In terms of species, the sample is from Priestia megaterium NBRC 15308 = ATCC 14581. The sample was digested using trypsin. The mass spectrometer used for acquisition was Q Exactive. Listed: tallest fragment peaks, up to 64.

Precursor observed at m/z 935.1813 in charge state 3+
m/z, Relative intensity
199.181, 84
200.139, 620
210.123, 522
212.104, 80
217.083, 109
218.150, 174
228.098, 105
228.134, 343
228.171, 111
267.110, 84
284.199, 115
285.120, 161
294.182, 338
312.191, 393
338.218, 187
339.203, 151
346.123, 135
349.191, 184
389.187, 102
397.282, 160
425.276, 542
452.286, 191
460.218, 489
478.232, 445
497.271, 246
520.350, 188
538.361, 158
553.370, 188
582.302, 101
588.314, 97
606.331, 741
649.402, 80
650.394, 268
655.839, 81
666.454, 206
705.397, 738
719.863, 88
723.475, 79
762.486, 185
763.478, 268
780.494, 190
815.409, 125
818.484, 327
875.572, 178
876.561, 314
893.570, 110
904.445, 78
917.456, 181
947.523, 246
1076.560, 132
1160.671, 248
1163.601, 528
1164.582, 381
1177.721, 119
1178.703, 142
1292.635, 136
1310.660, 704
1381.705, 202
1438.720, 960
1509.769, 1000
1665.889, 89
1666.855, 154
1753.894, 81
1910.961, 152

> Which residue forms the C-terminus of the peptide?
Lysine, written K.

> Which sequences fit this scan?
1. QVKPTILIGTSGVAGAFSEEIVKEMAK (prob. 0.99)

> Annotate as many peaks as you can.
y2	218.15
y3	349.19
y4	478.23
y5	606.33
y6	705.40
y7	818.48
y8	947.52
y9	1076.56
y10	1163.60
y10++	582.30
y11	1310.66
y11++	655.84
y12	1381.71
y13	1438.72
y13++	719.86
y14	1509.77
y19	1910.96
b2	228.13
b7	780.49
b8	893.57
y4-H2O	460.22
y5-H2O	588.31
y11-H2O	1292.64
b2-H2O	210.12
b3-H2O	338.22
b3-NH3	339.20
b6-H2O	649.40
b6-NH3	650.39
b7-H2O	762.49
b7-NH3	763.48
b8-H2O	875.57
b8-NH3	876.56
a2	200.14
internal SE	217.08
internal VK	228.17
internal LIG	284.20
internal PTI-H2O	294.18
internal PTI	312.19
internal SEE	346.12
internal KEM	389.19
internal ILIG	397.28
internal PTIL	425.28
internal PTILI	538.36

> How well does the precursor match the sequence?
The theoretical value, m/z 935.1806, yields a relative error of +0.7 ppm.

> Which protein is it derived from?
malate dehydrogenase (oxaloacetate-decarboxylating) (BG04_4361, A0A0B6AWL7), residues 383 to 409.